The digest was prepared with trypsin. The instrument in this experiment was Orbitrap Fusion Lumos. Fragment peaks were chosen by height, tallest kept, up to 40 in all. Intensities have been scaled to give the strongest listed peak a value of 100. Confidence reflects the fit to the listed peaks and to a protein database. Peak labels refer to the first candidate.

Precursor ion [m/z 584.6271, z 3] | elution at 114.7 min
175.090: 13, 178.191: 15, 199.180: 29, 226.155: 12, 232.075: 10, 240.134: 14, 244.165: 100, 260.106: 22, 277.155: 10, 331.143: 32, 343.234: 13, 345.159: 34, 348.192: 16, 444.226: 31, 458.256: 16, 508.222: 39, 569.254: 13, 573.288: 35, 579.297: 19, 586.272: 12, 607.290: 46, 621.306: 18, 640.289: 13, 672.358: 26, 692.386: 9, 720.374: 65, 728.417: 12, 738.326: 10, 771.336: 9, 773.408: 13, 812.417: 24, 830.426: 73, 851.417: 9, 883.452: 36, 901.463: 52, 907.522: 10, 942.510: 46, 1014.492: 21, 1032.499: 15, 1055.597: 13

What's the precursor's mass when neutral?
It is 1750.859 Da, since (m/z − 1.00728) × 3 gives that value.

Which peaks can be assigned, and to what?
- 244.165: y2
- 343.234: y3
- 458.256: y4
- 573.288: y5
- 672.358: y6
- 773.408: y7
- 830.426: y8
- 901.463: y9
- 1032.499: y10
- 260.106: b2
- 331.143: b3
- 444.226: b4
- 607.290: b5
- 720.374: b6
- 851.417: b7
- 226.155: y2-H2O
- 812.417: y8-H2O
- 883.452: y9-H2O
- 1014.492: y10-H2O
- 579.297: a5
- 232.075: internal C(cam)A
- 277.155: internal LY
- 345.159: internal C(cam)AL
- 348.192: internal ALY
- 508.222: internal C(cam)ALY

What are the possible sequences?
VC(cam)ALYIMAGTVDDVPK
Confidence: 0.99
Also possible: none